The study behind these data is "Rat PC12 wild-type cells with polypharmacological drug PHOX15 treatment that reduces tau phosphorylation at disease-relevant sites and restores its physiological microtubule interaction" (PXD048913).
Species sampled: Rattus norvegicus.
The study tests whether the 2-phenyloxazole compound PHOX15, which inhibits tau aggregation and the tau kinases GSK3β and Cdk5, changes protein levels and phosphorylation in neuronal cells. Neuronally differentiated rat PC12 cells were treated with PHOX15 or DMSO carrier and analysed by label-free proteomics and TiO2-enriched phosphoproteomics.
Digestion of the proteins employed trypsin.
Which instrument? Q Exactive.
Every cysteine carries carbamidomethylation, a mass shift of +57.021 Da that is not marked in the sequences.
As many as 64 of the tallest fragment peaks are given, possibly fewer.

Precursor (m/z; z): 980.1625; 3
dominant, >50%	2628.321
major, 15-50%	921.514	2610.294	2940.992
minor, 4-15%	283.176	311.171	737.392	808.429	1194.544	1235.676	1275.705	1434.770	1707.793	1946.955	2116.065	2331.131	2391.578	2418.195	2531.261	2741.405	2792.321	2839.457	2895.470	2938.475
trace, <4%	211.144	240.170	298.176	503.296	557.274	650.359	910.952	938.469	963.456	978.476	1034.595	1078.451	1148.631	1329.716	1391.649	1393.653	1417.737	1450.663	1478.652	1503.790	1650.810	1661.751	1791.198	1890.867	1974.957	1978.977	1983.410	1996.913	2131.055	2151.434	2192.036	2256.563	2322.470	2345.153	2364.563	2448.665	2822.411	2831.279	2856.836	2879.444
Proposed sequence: [Carbamyl]-GPLPLSSQHRGDTDQASNILASFGLSAR (85%)
PTMs: carbamylation on the N-terminus
Calculated mass: 2937.4693 Da
Bonds covered: 16 of 27
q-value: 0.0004
Observed mass: 2937.466 Da
Stretches of unproven order: G1-P2, S7-Q8, R10-D14, Q15-A16, G24-R28
Marked peaks:
ion	m/z
internal-PL	211.144
a3	283.176
internal-PLS	298.176
b3	311.171
y5	503.296
y6	650.359
y7	737.392
y8	808.429
y9	921.514
y10	1034.595
y11	1148.631
y12	1235.676
y14-NH3	1417.737
y14	1434.770
y19	1978.977
y20	2116.065
b20	2131.055
y22	2331.131
y23	2418.195
y24	2531.261
y25-H2O	2610.294
y25	2628.321
y26	2741.405
precursor	2938.475